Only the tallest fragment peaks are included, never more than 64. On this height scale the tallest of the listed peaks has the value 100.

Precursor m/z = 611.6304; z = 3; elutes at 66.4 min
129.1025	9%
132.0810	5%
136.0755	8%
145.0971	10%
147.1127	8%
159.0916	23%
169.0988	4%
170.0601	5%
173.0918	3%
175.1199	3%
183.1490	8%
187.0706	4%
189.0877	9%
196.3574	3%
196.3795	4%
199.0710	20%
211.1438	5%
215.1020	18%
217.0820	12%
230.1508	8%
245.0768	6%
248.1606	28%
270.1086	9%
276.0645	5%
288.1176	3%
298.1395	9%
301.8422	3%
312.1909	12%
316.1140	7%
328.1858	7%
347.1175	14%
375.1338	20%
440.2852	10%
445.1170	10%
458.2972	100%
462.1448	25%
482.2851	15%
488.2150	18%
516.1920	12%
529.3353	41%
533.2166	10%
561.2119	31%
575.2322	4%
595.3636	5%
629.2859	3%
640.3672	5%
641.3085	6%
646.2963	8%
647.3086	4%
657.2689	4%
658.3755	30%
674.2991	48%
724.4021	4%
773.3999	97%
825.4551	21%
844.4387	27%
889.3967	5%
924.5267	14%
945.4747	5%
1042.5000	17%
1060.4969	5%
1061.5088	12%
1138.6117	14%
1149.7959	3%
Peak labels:
  147.1127 y1
  248.1606 y2
  458.2972 y4
  529.3353 y5
  658.3755 y6
  773.3999 y7
  844.4387 y8
  347.1175 b2
  462.1448 b3
  561.2119 b4
  674.2991 b5
  129.1025 y1-H2O
  230.1508 y2-H2O
  440.2852 y4-H2O
  640.3672 y6-H2O
  1042.5000 y10-H2O
  533.2166 a4
  145.0971 TA-CO internal
  169.0988 AP internal
  173.0918 TA internal
  183.1490 PL-CO internal
  187.0706 AD internal
  189.0877 DT-CO internal
  199.0710 DT-H2O internal
  211.1438 PL internal
  215.1020 DV internal
  217.0820 DT internal
  245.0768 DE internal
  270.1086 DTA-H2O internal
  276.0645 C(+57.02)D internal
  288.1176 DTA internal
  298.1395 EAP internal
  312.1909 PLT internal
  316.1140 ADE internal
  328.1858 DVL internal
  375.1338 C(+57.02)DV internal
  488.2150 C(+57.02)DVL internal
  159.0916 immonium W
Leading candidate: WC(+57.02)DVLVDTADEAPLTK (confidence 0.99)
Elemental formula: C80H125N19O28S
Calculated mass: 1831.8662 Da
Explained intensity: 80%
Cleavages seen: 11 of 15
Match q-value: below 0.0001
Protein: Fruit body lectin homologue (tap1, Q50IV4)
Residues: 76-91
Precursor neutral mass: 1831.869 Da
Looks chimeric with: GNPTVEVDVVTELGLHR, 3+, precursor 612.33. Ions: y1 175.1199, y4 482.2851, y5 595.3636, y7 825.4551, y8 924.5267

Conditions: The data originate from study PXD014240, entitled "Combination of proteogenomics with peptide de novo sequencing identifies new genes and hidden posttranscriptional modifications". Species sampled: Sordaria macrospora. Conditions of this sample: strain: R19027 (wild type); genotype: wild type; genome: PRJNA391581; material: mycelium; time: 7 days; medium: BMM liquid medium; method: trypsin digestion, pH 8. Enzyme used for proteolysis: trypsin.